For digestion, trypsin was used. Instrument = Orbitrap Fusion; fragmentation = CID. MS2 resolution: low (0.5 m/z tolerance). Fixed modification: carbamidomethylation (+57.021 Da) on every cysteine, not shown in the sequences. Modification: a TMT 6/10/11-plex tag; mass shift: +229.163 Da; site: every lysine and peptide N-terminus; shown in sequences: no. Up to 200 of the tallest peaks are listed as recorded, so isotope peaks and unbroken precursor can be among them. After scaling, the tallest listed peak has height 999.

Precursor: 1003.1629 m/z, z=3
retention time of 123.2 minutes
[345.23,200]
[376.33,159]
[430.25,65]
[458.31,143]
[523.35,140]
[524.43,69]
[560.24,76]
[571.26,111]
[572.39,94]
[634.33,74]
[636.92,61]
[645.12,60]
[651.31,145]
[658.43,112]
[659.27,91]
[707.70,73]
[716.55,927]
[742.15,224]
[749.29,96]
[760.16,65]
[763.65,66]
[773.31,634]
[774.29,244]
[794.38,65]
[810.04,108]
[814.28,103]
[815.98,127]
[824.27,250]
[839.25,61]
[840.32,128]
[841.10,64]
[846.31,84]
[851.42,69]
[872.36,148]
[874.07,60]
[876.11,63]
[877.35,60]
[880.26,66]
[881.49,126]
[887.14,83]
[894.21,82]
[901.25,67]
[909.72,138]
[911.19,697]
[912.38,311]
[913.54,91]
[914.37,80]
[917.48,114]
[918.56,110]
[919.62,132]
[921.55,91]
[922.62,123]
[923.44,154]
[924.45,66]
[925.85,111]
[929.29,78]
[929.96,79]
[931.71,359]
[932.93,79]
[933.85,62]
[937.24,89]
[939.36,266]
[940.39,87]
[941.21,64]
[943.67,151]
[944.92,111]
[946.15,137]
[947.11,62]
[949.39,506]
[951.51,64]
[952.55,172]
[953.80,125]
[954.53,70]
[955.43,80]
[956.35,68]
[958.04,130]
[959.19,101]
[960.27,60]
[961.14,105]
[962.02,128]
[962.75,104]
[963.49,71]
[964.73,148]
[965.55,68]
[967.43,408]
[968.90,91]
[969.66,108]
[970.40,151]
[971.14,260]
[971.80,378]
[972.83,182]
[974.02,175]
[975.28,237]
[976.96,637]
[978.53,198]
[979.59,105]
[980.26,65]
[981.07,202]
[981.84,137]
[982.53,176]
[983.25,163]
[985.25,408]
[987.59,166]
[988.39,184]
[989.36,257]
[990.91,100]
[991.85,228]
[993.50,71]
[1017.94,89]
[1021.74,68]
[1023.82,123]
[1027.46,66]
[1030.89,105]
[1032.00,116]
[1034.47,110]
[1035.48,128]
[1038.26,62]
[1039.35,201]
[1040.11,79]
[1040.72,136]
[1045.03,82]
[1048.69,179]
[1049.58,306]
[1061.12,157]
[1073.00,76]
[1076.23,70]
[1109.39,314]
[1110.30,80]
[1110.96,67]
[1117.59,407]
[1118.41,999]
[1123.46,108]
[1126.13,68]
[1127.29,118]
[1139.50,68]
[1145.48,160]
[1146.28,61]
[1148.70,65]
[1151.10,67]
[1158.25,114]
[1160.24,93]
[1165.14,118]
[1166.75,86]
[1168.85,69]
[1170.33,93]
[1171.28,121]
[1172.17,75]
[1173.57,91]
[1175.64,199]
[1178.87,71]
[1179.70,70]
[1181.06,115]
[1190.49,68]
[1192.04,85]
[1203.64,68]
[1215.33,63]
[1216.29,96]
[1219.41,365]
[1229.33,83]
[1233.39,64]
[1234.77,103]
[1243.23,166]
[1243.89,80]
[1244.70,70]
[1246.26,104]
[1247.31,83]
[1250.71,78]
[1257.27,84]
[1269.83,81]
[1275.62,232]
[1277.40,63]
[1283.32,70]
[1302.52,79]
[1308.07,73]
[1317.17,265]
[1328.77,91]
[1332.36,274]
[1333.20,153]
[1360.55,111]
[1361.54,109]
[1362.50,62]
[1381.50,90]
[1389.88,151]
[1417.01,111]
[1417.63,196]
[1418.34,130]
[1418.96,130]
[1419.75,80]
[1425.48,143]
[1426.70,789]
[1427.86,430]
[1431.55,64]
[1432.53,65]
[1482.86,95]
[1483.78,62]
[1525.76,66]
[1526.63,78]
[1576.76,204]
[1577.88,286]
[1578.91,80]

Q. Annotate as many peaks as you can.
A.
376.33	y1
523.35	y2
651.31	y3
814.28	y4
1145.48	y7
1360.55	y9
1576.76	y11
911.19	y13²⁺
1061.12	y16²⁺
1118.41	y17²⁺
1175.64	y18²⁺
1219.41	y19²⁺
1275.62	y20²⁺
1332.36	y21²⁺
345.23	b1
458.31	b2
571.26	b3
658.43	b4
773.31	b5
1431.55	b11
716.55	b11²⁺
881.49	b14²⁺
931.71	b15²⁺
1243.23	b20²⁺
430.25	a2
774.29	b5 iso1
1361.54	y9 iso1
1432.53	b11 iso1

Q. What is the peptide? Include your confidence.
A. DILSDNSGREDSENTFSPYQFK
Estimated confidence: very strong
Also possible: none